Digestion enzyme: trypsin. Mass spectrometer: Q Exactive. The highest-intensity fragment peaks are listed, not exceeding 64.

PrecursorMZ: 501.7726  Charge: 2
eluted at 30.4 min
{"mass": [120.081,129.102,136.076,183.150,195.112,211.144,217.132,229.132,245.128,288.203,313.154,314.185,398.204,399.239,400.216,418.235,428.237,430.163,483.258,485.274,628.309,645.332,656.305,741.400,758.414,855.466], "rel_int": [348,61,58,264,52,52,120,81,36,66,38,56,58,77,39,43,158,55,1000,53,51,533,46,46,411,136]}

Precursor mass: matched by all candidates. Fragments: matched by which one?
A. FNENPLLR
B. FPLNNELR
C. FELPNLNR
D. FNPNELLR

FPLNNELR, listed as B. The matched b and y ions number 3 for A, 6 for B, 2 for C and 3 for D.

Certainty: 0.98
Annotated peaks: imm F 120.081 | int. PL-CO 183.150 | int. PL 211.144 | a2 217.132 | b2 245.128 | y2 288.203 | y3-H2O 399.239 | y3-NH3 400.216 | y7 2+ 428.237 | y5-NH3 628.309 | y5 645.332 | y6 758.414 | y7 855.466